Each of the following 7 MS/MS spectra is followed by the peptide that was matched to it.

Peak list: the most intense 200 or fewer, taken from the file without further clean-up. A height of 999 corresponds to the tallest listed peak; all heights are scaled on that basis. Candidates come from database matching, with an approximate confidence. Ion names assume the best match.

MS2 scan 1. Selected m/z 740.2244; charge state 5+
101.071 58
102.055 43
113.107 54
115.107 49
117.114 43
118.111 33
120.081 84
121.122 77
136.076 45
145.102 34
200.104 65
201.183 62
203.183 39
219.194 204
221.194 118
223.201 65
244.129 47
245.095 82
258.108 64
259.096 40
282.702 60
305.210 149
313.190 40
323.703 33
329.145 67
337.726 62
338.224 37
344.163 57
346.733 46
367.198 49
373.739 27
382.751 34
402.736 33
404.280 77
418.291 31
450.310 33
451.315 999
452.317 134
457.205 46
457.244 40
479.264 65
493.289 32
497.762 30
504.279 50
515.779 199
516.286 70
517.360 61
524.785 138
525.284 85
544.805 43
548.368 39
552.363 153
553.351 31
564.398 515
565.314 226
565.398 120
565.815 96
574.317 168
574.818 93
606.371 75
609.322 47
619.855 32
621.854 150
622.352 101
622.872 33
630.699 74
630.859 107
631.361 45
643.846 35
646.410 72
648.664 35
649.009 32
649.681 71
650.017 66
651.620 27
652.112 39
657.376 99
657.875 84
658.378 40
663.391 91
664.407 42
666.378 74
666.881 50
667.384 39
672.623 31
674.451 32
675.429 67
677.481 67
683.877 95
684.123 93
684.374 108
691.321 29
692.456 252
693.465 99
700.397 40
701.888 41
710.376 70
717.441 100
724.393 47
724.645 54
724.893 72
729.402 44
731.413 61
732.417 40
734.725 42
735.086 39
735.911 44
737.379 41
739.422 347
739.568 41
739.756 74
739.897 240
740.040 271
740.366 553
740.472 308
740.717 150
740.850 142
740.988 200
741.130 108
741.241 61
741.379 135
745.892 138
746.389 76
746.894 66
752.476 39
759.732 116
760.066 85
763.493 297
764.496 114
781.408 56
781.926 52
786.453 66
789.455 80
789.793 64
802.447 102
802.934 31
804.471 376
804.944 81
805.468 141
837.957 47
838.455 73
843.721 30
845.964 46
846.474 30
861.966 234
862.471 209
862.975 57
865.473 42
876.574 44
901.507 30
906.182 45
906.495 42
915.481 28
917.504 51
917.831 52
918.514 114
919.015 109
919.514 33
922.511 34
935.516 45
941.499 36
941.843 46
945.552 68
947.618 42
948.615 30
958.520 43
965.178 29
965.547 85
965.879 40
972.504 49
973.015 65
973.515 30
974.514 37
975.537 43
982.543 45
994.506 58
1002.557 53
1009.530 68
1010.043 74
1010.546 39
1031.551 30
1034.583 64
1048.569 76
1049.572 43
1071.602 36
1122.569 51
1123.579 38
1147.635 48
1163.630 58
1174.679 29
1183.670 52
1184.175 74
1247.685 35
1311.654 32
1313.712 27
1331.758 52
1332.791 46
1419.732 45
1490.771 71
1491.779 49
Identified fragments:
451.315 → y1
564.398 → y2
282.702 → y2^2
692.456 → y3
346.733 → y3^2
763.493 → y4
876.574 → y5
947.618 → y6
1332.791 → y9
1183.670 → y15^2
789.455 → y15^3
404.280 → b1
517.360 → b2
646.410 → b3
717.441 → b4
804.471 → b5
901.507 → b6
1048.569 → b7
1147.635 → b8
1331.758 → b10
674.451 → y3-18
675.429 → y3-17
373.739 → y4-17^2
1174.679 → y15-18^2
786.453 → b5-18
1313.712 → b10-18
329.145 → internal-QEA
344.163 → internal-PM(+15.99)V
457.205 → internal-QQEA
457.244 → internal-PM(+15.99)VL
1034.583 → internal-PFDK(+304.21)EL
101.071 → imm Q
102.055 → imm E
305.210 → cleaved tag
113.107 → tag reporter
115.107 → tag reporter
117.114 → tag reporter
118.111 → tag reporter
121.122 → tag reporter
452.317 → y1+i
565.398 → y2+i
693.465 → y3+i
764.496 → y4+i
789.793 → y15^3+i
805.468 → b5+i
948.615 → y6+i
1049.572 → b7+i
1184.175 → y15^2+i
Match: (+304.21)-VIEASPM(+15.99)VLAPFDK(+304.21)ELQQEAIAQLK(+304.21) (very high)
Mods: an iTRAQ 8-plex tag on the N-terminus, oxidation on M7, an iTRAQ 8-plex tag on K14 and an iTRAQ 8-plex tag on K25 | Share of listed intensity explained: 31% | Protein match: NADH:ubiquinone reductase (non-electrogenic) (PTTT1_LOCUS53510, A0A8J9TFD5) | Species: Phaeodactylum tricornutum

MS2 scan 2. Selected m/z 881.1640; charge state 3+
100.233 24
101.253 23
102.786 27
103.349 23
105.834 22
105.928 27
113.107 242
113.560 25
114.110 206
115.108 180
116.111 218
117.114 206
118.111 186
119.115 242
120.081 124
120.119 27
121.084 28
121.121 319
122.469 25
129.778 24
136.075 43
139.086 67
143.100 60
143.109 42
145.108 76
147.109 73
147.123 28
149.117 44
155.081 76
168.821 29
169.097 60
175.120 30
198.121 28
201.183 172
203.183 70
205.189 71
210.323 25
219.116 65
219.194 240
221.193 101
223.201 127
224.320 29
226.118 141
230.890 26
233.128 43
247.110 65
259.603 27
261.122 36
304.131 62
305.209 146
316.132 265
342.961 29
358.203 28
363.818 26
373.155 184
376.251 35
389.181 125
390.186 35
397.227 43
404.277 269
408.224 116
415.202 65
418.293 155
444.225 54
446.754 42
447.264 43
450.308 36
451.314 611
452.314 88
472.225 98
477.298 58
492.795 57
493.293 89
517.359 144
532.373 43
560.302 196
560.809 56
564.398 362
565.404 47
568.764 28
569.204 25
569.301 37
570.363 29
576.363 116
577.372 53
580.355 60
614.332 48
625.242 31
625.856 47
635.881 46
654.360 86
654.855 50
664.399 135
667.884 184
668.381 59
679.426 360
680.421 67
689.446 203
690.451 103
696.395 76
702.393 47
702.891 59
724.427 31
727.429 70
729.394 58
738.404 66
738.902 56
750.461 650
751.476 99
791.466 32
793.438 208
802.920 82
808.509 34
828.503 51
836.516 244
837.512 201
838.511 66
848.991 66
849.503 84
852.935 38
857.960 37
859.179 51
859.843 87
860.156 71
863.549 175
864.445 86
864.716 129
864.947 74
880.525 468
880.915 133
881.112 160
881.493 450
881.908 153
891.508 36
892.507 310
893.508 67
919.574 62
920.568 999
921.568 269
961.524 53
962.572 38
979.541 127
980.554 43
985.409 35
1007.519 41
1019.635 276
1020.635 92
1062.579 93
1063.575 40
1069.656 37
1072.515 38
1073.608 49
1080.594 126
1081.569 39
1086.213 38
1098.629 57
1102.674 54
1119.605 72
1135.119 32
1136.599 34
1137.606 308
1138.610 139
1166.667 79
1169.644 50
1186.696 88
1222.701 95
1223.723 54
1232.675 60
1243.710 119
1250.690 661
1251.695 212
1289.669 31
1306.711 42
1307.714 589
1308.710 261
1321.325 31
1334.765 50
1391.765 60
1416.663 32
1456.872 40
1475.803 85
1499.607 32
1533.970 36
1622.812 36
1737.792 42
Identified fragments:
451.314 → y1
564.398 → y2
679.426 → y3
750.461 → y4
863.549 → y5
920.568 → y6
1019.635 → y7
1166.667 → y8
1334.765 → y10
667.884 → y10^2
1391.765 → y11
696.395 → y11^2
1119.605 → y19^2
404.277 → b1
517.359 → b2
664.399 → b3
793.438 → b4
892.507 → b5
979.541 → b6
1080.594 → b7
1137.606 → b8
1250.690 → b9
1307.714 → b10
1475.803 → b12
1102.674 → y8-64
635.881 → y10-64^2
961.524 → b6-18
1062.579 → b7-18
1073.608 → b8-64
1186.696 → b9-64
1232.675 → b9-18
1243.710 → b10-64
1222.701 → a9
155.081 → internal-GP
169.097 → internal-PA
219.116 → internal-M(+15.99)V-28
226.118 → internal-GPA
247.110 → internal-M(+15.99)V
304.131 → internal-M(+15.99)VG
316.132 → internal-PAM(+15.99)
373.155 → internal-GPAM(+15.99)
415.202 → internal-PAM(+15.99)V
305.209 → cleaved tag
113.107 → tag reporter
114.110 → tag reporter
115.108 → tag reporter
116.111 → tag reporter
117.114 → tag reporter
118.111 → tag reporter
119.115 → tag reporter
120.119 → tag reporter
121.121 → tag reporter
452.314 → y1+i
565.404 → y2+i
668.381 → y10^2+i
893.508 → b5+i
921.568 → y6+i
1020.635 → y7+i
1063.575 → b7-18+i
1138.610 → b8+i
1251.695 → b9+i
1308.710 → b10+i
Match: (+304.21)-VLM(+15.99)EVSTGLGPAM(+15.99)VGIADIK(+304.21) (very high)
Mods: an iTRAQ 8-plex tag on the N-terminus, oxidation on M3, oxidation on M13 and an iTRAQ 8-plex tag on K20 | Share of listed intensity explained: 58% | Protein match: pyridoxal 5'-phosphate synthase (glutamine hydrolyzing) (PTTT1_LOCUS23187, A0A8J9S9A2) | Species: Phaeodactylum tricornutum

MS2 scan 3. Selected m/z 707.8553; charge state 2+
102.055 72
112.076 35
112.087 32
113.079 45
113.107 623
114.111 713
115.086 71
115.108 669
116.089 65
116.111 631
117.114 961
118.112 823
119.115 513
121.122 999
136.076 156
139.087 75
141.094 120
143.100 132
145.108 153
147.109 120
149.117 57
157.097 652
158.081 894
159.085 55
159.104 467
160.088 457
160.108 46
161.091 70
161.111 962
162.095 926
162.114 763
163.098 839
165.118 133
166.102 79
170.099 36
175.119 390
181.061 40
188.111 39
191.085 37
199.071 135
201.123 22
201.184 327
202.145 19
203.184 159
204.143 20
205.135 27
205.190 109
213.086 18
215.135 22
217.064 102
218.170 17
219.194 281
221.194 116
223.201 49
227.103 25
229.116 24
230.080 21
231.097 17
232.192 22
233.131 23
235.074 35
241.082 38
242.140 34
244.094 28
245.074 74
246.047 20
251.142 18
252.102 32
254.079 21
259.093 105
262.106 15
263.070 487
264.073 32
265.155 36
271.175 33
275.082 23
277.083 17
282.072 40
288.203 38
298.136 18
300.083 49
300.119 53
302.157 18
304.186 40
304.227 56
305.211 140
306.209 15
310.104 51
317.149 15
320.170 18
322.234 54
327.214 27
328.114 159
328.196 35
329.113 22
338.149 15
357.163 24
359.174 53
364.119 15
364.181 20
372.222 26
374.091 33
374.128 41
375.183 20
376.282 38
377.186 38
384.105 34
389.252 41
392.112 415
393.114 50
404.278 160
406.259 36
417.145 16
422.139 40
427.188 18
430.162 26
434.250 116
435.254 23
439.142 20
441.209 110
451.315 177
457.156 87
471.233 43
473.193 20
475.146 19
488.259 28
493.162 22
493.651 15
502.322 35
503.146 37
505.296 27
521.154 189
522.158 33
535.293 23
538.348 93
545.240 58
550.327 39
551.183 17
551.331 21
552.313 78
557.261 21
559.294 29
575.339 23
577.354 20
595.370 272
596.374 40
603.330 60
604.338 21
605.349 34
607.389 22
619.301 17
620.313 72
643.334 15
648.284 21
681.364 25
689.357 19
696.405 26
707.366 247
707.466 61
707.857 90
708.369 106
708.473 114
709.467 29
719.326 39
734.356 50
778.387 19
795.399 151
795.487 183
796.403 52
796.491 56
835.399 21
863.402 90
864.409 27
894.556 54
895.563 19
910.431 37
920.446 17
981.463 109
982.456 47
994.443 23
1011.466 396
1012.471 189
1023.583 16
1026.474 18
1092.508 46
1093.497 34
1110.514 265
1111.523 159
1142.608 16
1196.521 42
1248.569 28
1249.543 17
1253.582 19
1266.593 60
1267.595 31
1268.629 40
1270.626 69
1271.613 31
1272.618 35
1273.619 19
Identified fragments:
175.119 → y1
288.203 → y2
389.252 → y3
552.313 → y4
681.364 → y5
795.399 → y6
910.431 → y7
981.463 → y8
434.250 → b1
505.296 → b2
620.313 → b3
734.356 → b4
863.402 → b5
1026.474 → b6
271.175 → y2-17
372.222 → y3-17
535.293 → y4-17
406.259 → a1
707.857 → parent^2
102.055 → imm E
112.087 → imm R-17
136.076 → imm Y
305.211 → cleaved tag
113.107 → tag reporter
114.111 → tag reporter
115.108 → tag reporter
116.111 → tag reporter
117.114 → tag reporter
118.112 → tag reporter
119.115 → tag reporter
121.122 → tag reporter
435.254 → b1+i
796.403 → y6+i
864.409 → b5+i
Match: (+304.21)-EADNEYTLR (high)
Mods: an iTRAQ 8-plex tag on the N-terminus | Share of listed intensity explained: 33% | Protein match: Brix domain-containing protein (PTTT1_LOCUS7071, A0A8J9RZR7) | Species: Phaeodactylum tricornutum

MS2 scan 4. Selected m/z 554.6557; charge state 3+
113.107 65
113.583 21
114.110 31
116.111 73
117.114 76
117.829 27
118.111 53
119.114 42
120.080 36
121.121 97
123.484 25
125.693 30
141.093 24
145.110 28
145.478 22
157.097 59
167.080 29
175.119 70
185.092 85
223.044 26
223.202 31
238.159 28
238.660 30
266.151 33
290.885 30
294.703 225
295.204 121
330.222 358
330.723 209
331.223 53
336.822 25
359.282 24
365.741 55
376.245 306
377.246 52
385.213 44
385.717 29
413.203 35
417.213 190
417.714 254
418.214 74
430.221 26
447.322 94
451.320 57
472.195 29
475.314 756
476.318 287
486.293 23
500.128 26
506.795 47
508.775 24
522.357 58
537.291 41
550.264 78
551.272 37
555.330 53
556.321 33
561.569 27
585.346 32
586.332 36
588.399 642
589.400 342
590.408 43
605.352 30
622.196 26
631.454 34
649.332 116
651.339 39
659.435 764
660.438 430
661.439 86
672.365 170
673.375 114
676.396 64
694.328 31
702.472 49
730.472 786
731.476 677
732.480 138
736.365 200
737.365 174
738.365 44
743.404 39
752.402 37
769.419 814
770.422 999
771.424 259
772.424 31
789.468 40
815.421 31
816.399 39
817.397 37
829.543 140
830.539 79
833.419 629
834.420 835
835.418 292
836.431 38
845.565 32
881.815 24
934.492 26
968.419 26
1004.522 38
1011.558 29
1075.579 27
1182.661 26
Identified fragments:
175.119 → y1
550.264 → y4
649.332 → y5
736.365 → y6
833.419 → y7
417.213 → y7^2
376.245 → b1
475.314 → b2
588.399 → b3
659.435 → b4
730.472 → b5
829.543 → b6
672.365 → y6-64
769.419 → y7-64
815.421 → y7-18
816.399 → y7-17
385.213 → y7-64^2
447.322 → a2
157.097 → internal-PS-28
167.080 → internal-PS-18
185.092 → internal-PS
413.203 → internal-PSVE
113.107 → tag reporter
114.110 → tag reporter
116.111 → tag reporter
117.114 → tag reporter
118.111 → tag reporter
119.114 → tag reporter
121.121 → tag reporter
377.246 → b1+i
385.717 → y7-64^2+i
476.318 → b2+i
551.272 → y4+i
589.400 → b3+i
590.408 → b3+2i
660.438 → b4+i
661.439 → b4+2i
731.476 → b5+i
732.480 → b5+2i
737.365 → y6+i
738.365 → y6+2i
817.397 → y7-17+i
830.539 → b6+i
Match: (+304.21)-AVIAAVPSVEM(+15.99)VR (very high)
Mods: an iTRAQ 8-plex tag on the N-terminus and oxidation on M11 | Share of listed intensity explained: 62% | Protein match: glutamate-1-semialdehyde 2,1-aminomutase (PTTT1_LOCUS9835, A0A8J9S1V9) | Species: Phaeodactylum tricornutum

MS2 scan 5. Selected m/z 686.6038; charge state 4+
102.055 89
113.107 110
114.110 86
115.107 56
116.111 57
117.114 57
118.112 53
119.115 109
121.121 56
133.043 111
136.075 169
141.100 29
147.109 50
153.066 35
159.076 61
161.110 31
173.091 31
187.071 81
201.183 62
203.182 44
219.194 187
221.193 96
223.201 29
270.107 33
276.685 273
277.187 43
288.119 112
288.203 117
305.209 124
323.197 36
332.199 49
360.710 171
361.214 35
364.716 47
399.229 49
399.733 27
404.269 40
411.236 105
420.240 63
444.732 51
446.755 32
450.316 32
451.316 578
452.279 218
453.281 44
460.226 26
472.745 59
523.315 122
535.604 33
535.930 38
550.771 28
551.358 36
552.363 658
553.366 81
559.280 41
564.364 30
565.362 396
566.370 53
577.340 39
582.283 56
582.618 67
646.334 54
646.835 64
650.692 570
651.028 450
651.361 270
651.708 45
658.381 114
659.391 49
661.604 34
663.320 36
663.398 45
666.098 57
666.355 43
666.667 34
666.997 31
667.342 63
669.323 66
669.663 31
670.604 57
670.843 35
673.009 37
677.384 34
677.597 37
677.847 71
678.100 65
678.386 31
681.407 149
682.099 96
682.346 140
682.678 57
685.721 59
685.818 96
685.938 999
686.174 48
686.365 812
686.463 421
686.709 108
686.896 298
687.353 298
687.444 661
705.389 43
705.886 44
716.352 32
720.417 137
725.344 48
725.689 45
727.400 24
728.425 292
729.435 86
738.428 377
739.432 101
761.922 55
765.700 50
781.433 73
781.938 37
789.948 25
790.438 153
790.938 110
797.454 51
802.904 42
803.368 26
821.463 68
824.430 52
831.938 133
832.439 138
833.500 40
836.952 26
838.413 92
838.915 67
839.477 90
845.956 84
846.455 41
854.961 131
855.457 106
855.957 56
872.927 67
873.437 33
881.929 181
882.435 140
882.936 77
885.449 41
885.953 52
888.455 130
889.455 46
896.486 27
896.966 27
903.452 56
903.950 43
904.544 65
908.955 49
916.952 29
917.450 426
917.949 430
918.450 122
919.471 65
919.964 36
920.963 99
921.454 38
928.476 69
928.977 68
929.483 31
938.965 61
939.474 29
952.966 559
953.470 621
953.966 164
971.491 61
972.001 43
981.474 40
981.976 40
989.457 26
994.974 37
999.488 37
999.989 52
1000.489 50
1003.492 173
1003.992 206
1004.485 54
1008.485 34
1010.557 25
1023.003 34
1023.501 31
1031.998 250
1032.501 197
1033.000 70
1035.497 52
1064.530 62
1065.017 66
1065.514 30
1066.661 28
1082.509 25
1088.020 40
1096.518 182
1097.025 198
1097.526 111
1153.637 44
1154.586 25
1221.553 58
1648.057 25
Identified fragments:
451.316 → y1
552.363 → y2
276.685 → y2^2
681.407 → y3
738.428 → y4
839.477 → y5
420.240 → y5^2
705.389 → y11^2
761.922 → y12^2
790.438 → y13^2
854.961 → y14^2
928.476 → y15^2
1008.485 → y16^2
452.279 → b1
565.362 → b2
728.425 → b3
888.455 → b4
1035.497 → b5
1221.553 → b7
802.904 → b10^2
838.413 → b11^2
881.929 → b12^2
917.450 → b13^2
952.966 → b14^2
1003.492 → b15^2
1031.998 → b16^2
1096.518 → b17^2
663.398 → y3-18
332.199 → y3-18^2
720.417 → y4-18
360.710 → y4-18^2
821.463 → y5-18
411.236 → y5-18^2
446.755 → y6-18^2
781.433 → y13-18^2
845.956 → y14-18^2
919.471 → y15-18^2
999.488 → y16-18^2
999.989 → y16-17^2
971.491 → b5-64
872.927 → b12-18^2
994.974 → b15-17^2
1023.003 → b16-18^2
1088.020 → b17-17^2
670.604 → parent-64^4
682.099 → parent-18^4
682.346 → parent-17^4
159.076 → internal-AS
173.091 → internal-AT
187.071 → internal-EG
270.107 → internal-TGE-18
288.119 → internal-TGE
102.055 → imm E
133.043 → imm C(cam)
136.075 → imm Y
305.209 → cleaved tag
113.107 → tag reporter
114.110 → tag reporter
115.107 → tag reporter
116.111 → tag reporter
117.114 → tag reporter
118.112 → tag reporter
119.115 → tag reporter
121.121 → tag reporter
277.187 → y2^2+i
361.214 → y4-18^2+i
453.281 → b1+i
553.366 → y2+i
566.370 → b2+i
705.886 → y11^2+i
729.435 → b3+i
739.432 → y4+i
781.938 → y13-18^2+i
790.938 → y13^2+i
838.915 → b11^2+i
846.455 → y14-18^2+i
855.457 → y14^2+i
855.957 → y14^2+2i
882.435 → b12^2+i
882.936 → b12^2+2i
889.455 → b4+i
917.949 → b13^2+i
918.450 → b13^2+2i
928.977 → y15^2+i
929.483 → y15^2+2i
953.470 → b14^2+i
953.966 → b14^2+2i
1000.489 → y16-17^2+i
1003.992 → b15^2+i
1004.485 → b15^2+2i
1023.501 → b16-18^2+i
1032.501 → b16^2+i
1033.000 → b16^2+2i
1097.025 → b17^2+i
1097.526 → b17^2+2i
Match: (+304.21)-FLYC(+57.02)M(+15.99)EGINRASAATGETK(+304.21) (very high)
Mods: an iTRAQ 8-plex tag on the N-terminus, carbamidomethylation on C4, oxidation on M5 and an iTRAQ 8-plex tag on K19 | Share of listed intensity explained: 56% | Protein match: Ribulose bisphosphate carboxylase large chain (rbcL, Q9TK52) | Species: Phaeodactylum tricornutum

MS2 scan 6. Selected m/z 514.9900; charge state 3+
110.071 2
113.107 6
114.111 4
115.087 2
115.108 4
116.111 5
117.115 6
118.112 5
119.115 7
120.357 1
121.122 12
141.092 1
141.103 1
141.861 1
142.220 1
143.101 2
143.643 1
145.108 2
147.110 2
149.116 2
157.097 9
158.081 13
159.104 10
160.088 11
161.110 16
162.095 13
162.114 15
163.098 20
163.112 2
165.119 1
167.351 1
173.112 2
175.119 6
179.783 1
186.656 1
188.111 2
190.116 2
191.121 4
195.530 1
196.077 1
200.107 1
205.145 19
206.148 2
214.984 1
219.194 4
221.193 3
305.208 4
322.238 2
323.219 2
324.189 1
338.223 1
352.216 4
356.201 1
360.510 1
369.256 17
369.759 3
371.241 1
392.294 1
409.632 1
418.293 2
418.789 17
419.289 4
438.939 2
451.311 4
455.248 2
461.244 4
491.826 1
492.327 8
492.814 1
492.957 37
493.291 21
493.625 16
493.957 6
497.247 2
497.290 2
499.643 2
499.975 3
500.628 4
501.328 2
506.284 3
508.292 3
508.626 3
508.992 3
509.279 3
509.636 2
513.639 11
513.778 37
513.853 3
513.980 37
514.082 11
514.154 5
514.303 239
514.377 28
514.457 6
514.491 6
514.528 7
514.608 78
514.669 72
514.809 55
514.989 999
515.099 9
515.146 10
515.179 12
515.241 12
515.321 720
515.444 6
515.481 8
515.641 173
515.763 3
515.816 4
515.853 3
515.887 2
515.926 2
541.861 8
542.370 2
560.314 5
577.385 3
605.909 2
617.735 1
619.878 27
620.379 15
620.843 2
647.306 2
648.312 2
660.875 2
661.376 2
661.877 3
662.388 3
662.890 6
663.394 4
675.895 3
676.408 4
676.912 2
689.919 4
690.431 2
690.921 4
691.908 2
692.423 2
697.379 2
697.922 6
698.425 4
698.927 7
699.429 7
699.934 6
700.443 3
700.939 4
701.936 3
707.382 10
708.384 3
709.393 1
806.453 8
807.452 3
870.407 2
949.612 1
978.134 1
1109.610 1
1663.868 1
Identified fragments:
175.119 → y1
461.244 → y5
560.314 → y6
707.382 → y7
806.453 → y8
369.256 → b1^2
418.789 → b2^2
492.327 → b3^2
541.861 → b4^2
577.385 → b5^2
676.408 → b8-17^2
508.992 → parent-18^3
514.989 → parent^3
113.107 → tag reporter
114.111 → tag reporter
115.108 → tag reporter
116.111 → tag reporter
117.115 → tag reporter
118.112 → tag reporter
119.115 → tag reporter
121.122 → tag reporter
369.759 → b1^2+i
419.289 → b2^2+i
676.912 → b8-17^2+i
708.384 → y7+i
709.393 → y7+2i
807.452 → y8+i
Match: (+304.21)-K(+304.21)VFVAGGTR (high)
Mods: an iTRAQ 8-plex tag on the N-terminus and an iTRAQ 8-plex tag on K1 | Share of listed intensity explained: 36% | Protein match: NAD(P)-binding domain-containing protein (PHATRDRAFT_26382, B7FVE3) | Species: Phaeodactylum tricornutum

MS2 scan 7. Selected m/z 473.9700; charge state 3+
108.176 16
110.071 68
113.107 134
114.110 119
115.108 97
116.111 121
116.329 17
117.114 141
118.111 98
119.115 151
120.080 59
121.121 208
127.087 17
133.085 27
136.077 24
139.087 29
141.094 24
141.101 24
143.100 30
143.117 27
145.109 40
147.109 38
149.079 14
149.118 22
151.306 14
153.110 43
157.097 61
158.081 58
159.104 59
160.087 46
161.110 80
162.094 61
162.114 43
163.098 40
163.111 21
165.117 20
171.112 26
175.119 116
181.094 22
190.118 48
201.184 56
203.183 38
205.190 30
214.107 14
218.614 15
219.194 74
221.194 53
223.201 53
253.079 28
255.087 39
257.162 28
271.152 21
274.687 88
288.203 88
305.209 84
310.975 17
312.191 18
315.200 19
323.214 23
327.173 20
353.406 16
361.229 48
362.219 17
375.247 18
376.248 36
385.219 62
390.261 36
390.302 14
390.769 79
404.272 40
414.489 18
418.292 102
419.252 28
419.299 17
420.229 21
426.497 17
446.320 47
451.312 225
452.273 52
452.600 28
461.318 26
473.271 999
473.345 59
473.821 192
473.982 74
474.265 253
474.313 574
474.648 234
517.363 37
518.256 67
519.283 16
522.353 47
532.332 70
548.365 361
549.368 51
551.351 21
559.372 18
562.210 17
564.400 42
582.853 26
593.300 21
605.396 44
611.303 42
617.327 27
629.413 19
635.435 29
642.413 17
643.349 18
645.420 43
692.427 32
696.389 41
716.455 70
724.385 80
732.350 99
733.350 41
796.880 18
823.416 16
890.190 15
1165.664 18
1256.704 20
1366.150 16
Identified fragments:
451.312 → y1
548.365 → y2
274.687 → y2^2
605.396 → y3
419.252 → b1
532.332 → b2
645.420 → b3
716.455 → b4
305.209 → cleaved tag
113.107 → tag reporter
114.110 → tag reporter
115.108 → tag reporter
116.111 → tag reporter
117.114 → tag reporter
118.111 → tag reporter
119.115 → tag reporter
121.121 → tag reporter
549.368 → y2+i
Match: (+304.21)-NLLAVGPK(+304.21) (high)
Mods: an iTRAQ 8-plex tag on the N-terminus and an iTRAQ 8-plex tag on K8 | Share of listed intensity explained: 27% | Protein match: BTB domain-containing protein (PTTT1_LOCUS36284, A0A8J9T189) | Species: Phaeodactylum tricornutum

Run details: Species: Phaeodactylum tricornutum. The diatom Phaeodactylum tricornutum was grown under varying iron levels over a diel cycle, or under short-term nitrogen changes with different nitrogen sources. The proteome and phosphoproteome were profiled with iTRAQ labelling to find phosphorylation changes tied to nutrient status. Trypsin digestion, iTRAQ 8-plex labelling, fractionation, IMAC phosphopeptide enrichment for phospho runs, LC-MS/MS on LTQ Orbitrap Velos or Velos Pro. The digest was prepared with trypsin. MS used: LTQ Orbitrap Velos.